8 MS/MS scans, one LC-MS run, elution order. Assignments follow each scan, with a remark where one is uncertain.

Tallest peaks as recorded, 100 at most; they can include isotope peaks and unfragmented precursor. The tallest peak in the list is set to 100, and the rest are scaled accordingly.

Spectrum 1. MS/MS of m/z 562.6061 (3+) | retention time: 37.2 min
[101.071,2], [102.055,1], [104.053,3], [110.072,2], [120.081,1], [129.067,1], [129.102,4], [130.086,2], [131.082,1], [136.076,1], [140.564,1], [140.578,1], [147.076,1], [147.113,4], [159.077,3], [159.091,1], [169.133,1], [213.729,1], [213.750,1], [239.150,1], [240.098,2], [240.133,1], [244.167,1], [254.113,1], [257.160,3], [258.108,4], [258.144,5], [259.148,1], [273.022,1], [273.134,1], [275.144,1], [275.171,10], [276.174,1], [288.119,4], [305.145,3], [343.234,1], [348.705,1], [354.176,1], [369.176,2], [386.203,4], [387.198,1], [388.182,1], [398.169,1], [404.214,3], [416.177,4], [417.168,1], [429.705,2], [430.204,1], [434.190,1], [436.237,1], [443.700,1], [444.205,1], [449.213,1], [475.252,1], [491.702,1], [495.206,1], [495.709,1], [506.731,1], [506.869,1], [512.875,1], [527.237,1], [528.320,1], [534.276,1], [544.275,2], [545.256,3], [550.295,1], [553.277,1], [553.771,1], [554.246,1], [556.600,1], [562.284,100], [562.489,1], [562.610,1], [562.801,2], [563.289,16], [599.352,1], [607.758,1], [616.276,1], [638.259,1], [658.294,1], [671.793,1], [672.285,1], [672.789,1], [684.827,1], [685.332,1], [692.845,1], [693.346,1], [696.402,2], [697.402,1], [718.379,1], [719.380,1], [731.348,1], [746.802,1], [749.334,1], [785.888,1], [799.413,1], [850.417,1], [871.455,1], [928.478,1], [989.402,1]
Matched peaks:
147.113,y1
343.234,y3
528.320,y5
599.352,y6
696.402,y7
348.705,y7++
799.413,y8
692.845,y12++
785.888,y13++
749.334,b5
443.700,b6++
989.402,b7
495.206,b7++
607.758,b10++
671.793,b11++
129.102,y1-H2O
130.086,y1-NH3
273.134,a2
556.600,prec-NH3+++
354.176,internal PAGQ
449.213,internal YRE
550.295,internal PAGQPV
101.071,Q immonium
102.055,E immonium
110.072,H immonium
136.076,Y immonium
159.091,W immonium
444.205,b6++ 13C
495.709,b7++ 13C
693.346,y12++ 13C
697.402,y7 13C
Shortlist:
1. NWYREHCPAGQPVK selected as M+1 (prob. 99%)
Molecular formula: C75H109N23O20S | Neutral mass: 1684.796 Da (M+1 peak) | Residues whose order the peaks leave open: Y3-E5, P12-V13

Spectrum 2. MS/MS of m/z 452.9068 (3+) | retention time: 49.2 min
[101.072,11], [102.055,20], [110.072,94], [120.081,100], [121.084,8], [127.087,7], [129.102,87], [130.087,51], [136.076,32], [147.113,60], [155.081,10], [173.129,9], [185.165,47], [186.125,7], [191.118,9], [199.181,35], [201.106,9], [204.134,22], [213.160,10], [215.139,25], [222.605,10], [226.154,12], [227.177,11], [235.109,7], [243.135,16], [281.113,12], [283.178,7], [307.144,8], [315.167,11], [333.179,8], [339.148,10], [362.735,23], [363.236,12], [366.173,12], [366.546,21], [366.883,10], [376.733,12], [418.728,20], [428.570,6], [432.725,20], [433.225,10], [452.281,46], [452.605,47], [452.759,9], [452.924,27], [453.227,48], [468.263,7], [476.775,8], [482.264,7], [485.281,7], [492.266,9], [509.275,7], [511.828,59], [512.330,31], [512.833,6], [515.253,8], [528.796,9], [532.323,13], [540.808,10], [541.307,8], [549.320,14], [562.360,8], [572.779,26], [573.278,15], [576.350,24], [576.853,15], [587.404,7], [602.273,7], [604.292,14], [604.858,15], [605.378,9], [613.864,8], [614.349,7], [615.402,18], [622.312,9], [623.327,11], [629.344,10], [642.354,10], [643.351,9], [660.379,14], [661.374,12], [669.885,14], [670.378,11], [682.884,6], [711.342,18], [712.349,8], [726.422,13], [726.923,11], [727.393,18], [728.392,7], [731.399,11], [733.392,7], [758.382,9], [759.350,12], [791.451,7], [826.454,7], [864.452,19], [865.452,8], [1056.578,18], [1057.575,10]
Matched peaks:
281.113,y2
572.779,y11++
622.312,y12++
213.160,b2
185.165,a2
110.072,H immonium
120.081,F immonium
121.084,F immonium 13C
573.278,y11++ 13C
Shortlist:
1. IVGSNAGRLAHFD (prob. 60%)
Neutral mass: 1355.699 Da

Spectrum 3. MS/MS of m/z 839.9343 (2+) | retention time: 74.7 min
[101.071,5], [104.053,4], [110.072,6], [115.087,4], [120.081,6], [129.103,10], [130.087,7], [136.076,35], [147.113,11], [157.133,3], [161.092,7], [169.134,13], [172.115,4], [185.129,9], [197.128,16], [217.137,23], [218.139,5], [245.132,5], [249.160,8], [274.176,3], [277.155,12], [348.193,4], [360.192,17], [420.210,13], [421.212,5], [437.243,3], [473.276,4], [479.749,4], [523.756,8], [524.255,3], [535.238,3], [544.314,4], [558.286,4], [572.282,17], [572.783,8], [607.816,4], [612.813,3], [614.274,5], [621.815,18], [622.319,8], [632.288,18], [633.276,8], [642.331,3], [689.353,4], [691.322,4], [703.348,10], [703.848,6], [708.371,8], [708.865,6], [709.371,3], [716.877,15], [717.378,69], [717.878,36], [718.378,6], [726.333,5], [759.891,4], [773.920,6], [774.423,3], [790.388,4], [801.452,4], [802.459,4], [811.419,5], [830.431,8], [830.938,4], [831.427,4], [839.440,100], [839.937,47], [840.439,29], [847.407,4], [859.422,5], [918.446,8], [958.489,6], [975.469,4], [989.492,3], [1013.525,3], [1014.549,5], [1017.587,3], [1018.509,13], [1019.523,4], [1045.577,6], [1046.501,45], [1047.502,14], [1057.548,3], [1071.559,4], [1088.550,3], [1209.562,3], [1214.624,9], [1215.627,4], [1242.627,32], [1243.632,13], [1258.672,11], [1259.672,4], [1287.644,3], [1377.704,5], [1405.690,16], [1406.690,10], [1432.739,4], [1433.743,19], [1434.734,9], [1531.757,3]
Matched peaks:
161.092,y2
274.176,y3
437.243,y4
811.419,y16++
691.322,b6
790.388,b7
847.407,b8
918.446,b9
975.469,b10
1046.501,b11
523.756,b11++
572.282,b12++
1242.627,b13
621.815,b13++
1405.690,b14
703.348,b14++
759.891,b15++
612.813,b13-H2O++
1018.509,a11
1214.624,a13
839.937,prec++
348.193,internal YLA
360.192,internal PVY
473.276,internal PVYL
544.314,internal PVYLA
136.076,Y immonium
524.255,b11++ 13C
572.783,b12++ 13C
622.319,b13++ 13C
703.848,b14++ 13C
840.439,prec++ 13C
1047.502,b11 13C
1215.627,a13 13C
1243.632,b13 13C
1406.690,b14 13C
Shortlist:
1. GNYAERVGAGAPVYLAA (prob. 99%)
Molecular formula: C75H115N21O23 | Neutral mass: 1677.854 Da | Residues whose order the peaks leave open: N2-R6

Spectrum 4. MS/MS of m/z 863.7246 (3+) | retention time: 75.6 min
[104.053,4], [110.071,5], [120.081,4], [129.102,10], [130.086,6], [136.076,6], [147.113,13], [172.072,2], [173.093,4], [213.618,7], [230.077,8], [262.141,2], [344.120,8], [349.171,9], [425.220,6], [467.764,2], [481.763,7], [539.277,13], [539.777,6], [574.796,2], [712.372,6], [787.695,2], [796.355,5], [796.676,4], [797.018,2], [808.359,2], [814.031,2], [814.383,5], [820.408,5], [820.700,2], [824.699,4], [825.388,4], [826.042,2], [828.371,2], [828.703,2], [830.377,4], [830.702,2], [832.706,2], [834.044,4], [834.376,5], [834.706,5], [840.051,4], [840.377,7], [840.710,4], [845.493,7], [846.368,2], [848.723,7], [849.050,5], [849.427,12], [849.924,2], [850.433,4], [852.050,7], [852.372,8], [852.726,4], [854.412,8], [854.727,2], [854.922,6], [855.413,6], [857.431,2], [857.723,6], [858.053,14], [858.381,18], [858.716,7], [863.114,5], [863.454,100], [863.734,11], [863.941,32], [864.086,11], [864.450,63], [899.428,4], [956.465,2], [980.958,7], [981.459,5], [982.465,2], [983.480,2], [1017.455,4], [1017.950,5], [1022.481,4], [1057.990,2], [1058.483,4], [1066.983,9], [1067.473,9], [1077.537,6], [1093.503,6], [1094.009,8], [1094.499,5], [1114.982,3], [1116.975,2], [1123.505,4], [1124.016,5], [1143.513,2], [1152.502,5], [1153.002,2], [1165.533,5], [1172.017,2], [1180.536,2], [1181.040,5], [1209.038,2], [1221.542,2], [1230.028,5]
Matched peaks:
147.113,y1
262.141,y2
349.171,y3
1017.455,y19++
1066.983,y20++
1123.505,y21++
1180.536,y22++
230.077,b2
344.120,b3
712.372,b6
849.427,b7
425.220,b7++
481.763,b8++
1077.537,b9
539.277,b9++
574.796,b10++
129.102,y1-H2O
130.086,y1-NH3
1057.990,y20-H2O++
1058.483,y20-NH3++
1172.017,y22-NH3++
857.723,prec-H2O+++
858.053,prec-NH3+++
172.072,internal GN
104.053,M immonium
110.071,H immonium
539.777,b9++ 13C
850.433,b7 13C
858.381,prec-NH3+++ 13C
858.716,prec-NH3+++ 13C2
1017.950,y19++ 13C
1124.016,y21++ 13C
1181.040,y22++ 13C
Shortlist:
1. DNNLVRHLDACETM[Oxidation]GNAT[Dehydrated]AICSDK (prob. 55%)
2. DNNLVRHLDACET[Dehydrated]M[Oxidation]GNATAICSDK (prob. 20%)
3. DNNLVRHLDACE[Dehydrated]TM[Oxidation]GNATAICSDK (prob. 10%)
Neutral mass: 2588.152 Da

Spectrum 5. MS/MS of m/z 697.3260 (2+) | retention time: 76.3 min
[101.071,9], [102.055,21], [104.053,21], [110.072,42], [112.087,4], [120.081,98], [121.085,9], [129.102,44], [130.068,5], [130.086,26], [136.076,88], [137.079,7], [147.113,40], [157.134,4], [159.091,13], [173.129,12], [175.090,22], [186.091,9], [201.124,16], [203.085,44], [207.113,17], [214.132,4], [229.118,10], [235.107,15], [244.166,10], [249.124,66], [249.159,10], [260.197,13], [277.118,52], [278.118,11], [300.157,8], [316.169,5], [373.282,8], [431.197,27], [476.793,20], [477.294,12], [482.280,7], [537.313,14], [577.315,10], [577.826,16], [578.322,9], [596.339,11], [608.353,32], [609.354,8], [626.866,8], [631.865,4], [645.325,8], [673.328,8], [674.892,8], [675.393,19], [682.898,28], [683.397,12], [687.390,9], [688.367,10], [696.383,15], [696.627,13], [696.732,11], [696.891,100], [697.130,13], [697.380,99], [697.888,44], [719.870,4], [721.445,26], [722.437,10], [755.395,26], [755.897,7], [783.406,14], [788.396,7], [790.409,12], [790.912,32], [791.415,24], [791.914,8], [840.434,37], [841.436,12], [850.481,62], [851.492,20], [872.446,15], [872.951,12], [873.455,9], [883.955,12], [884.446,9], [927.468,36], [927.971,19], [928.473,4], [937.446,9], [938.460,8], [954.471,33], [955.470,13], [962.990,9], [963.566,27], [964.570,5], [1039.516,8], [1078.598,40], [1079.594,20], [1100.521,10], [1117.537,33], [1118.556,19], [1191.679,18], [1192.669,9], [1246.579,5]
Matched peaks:
147.113,y1
260.197,y2
373.282,y3
783.406,y7
840.434,y8
954.471,y9
1117.537,y10
1246.579,y11
277.118,b2
129.102,y1-H2O
130.086,y1-NH3
937.446,y9-NH3
249.124,a2
102.055,E immonium
120.081,F immonium
136.076,Y immonium
121.085,F immonium 13C
137.079,Y immonium 13C
841.436,y8 13C
955.470,y9 13C
Shortlist:
1. FEYNGSCGYLLK (prob. 99%)
Molecular formula: C64H92N14O19S | Neutral mass: 1392.637 Da | Residues whose order the peaks leave open: S6-Y9

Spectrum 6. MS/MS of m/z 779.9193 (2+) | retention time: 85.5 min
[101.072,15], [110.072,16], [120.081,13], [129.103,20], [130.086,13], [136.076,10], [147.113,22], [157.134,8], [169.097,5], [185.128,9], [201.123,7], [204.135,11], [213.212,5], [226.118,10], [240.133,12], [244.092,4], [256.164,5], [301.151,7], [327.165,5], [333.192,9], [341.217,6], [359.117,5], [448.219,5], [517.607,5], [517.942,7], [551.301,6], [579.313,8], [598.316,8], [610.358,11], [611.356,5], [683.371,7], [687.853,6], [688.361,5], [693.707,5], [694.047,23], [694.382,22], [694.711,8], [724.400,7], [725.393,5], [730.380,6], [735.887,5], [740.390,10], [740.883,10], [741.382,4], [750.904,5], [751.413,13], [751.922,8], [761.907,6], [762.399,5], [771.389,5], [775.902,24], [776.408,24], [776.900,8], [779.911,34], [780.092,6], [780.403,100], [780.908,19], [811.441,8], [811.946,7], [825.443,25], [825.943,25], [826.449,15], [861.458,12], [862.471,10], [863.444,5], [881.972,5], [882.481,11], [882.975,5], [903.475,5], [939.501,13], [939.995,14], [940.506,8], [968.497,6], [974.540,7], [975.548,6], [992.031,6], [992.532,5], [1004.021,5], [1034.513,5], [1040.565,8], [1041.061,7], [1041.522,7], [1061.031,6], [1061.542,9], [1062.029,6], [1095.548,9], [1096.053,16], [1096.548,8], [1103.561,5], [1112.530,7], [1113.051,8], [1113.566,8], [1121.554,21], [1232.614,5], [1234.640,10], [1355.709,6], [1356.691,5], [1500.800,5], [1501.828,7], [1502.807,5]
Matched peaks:
147.113,y1
204.135,y2
861.458,y7
974.540,y8
1103.561,y9
1232.614,y10
687.853,y12++
185.128,b2
256.164,b3
1355.709,b12
129.103,y1-H2O
130.086,y1-NH3
1356.691,y12-H2O
735.887,y13-NH3++
1095.548,b10-H2O
157.134,a2
771.389,prec-NH3++
779.911,prec++
101.072,Q immonium
975.548,y8 13C
1096.548,b10-H2O 13C
Shortlist:
1. ALAAEEIRQMLEGK (prob. 99%)
Molecular formula: C66H115N19O22S | Neutral mass: 1557.824 Da | Residues whose order the peaks leave open: A1-L2, R8-E12

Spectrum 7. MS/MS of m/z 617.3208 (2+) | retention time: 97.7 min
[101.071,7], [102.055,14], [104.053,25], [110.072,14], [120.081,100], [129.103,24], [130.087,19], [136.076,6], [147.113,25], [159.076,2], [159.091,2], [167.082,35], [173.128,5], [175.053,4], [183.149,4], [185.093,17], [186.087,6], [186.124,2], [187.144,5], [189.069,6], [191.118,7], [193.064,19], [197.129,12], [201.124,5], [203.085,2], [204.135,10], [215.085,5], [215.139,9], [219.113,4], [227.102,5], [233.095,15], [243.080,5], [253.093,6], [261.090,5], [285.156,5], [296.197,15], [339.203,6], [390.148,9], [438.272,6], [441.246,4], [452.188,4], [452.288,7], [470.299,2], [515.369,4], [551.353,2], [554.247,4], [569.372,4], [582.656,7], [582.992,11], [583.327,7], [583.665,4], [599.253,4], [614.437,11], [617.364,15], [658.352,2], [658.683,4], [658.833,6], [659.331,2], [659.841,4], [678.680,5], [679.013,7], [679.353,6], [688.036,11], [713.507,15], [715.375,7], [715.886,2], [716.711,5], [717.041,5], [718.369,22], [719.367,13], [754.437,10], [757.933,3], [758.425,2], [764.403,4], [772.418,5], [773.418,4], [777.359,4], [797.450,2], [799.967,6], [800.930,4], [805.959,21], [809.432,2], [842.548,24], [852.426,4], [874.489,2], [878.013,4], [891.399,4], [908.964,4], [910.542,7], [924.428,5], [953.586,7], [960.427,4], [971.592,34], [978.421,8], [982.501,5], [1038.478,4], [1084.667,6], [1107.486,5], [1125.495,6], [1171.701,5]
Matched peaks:
193.064,y2
215.139,b2
470.299,b5
569.372,b6
754.437,b8
910.542,b10
175.053,y2-H2O
197.129,b2-H2O
296.197,b3-H2O
452.288,b5-H2O
551.353,b6-H2O
187.144,a2
101.071,Q immonium
104.053,M immonium
Shortlist:
1. ITVVGVGQVGMAC (prob. 85%)
Molecular formula: C52H92N14O16S2 | Neutral mass: 1232.627 Da | Residues whose order the peaks leave open: I1-T2, V3-G5, G7-Q8, V9-G10, A12-C13

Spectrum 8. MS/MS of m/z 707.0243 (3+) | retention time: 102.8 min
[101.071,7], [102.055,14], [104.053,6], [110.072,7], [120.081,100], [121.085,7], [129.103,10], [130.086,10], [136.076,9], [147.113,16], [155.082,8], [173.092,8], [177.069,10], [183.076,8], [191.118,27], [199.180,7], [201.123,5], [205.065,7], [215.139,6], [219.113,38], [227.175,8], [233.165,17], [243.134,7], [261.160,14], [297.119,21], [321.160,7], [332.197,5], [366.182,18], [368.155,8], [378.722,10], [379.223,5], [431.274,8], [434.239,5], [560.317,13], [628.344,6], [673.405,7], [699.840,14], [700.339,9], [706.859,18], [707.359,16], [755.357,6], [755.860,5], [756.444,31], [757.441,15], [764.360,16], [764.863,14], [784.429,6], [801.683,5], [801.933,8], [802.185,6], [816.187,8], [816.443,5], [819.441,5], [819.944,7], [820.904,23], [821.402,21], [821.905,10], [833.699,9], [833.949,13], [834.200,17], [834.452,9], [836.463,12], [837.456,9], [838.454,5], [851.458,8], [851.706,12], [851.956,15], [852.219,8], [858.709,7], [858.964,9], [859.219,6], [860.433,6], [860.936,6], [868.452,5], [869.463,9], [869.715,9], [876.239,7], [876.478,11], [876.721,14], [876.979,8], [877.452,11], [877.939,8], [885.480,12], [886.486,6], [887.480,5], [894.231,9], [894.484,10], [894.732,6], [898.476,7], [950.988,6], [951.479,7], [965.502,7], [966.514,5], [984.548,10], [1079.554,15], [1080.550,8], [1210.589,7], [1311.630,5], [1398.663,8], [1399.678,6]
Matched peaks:
147.113,y1
431.274,y3
560.317,y4
673.405,y5
836.463,y6
965.502,y7
1079.554,y8
1210.589,y9
1311.630,y10
1398.663,y11
699.840,y11++
764.360,y12++
820.904,y13++
877.452,y14++
950.988,y15++
219.113,b2
366.182,b3
129.103,y1-H2O
130.086,y1-NH3
819.441,y6-NH3
755.357,y12-H2O++
191.118,a2
199.180,internal LL-CO
215.139,internal LE-CO
227.175,internal LL
233.165,internal FL-CO
243.134,internal LE
261.160,internal FL
332.197,internal AFL
101.071,Q immonium
102.055,E immonium
104.053,M immonium
120.081,F immonium
136.076,Y immonium
121.085,F immonium 13C
700.339,y11++ 13C
755.860,y12-H2O++ 13C
764.863,y12++ 13C
821.402,y13++ 13C
821.905,y13++ 13C2
966.514,y7 13C
1080.550,y8 13C
1399.678,y11 13C
Shortlist:
1. FAFLLESTMNEYIEQRK (prob. 99%)
Molecular formula: C96H147N23O29S | Neutral mass: 2118.051 Da | Residues whose order the peaks leave open: F1-A2, Q15-R16

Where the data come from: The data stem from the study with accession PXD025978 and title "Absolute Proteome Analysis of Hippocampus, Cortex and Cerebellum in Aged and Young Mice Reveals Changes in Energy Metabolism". The sample was obtained from Mus musculus. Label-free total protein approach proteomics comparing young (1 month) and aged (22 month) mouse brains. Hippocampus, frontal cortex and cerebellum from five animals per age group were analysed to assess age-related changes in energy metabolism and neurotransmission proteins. The sample: strain: C57BL/10J; extract: SDS lysate, MED FASP LysC and trypsin digest. Enzyme used for proteolysis: trypsin. Peptides were fragmented with HCD and the spectra were recorded on Q Exactive HF.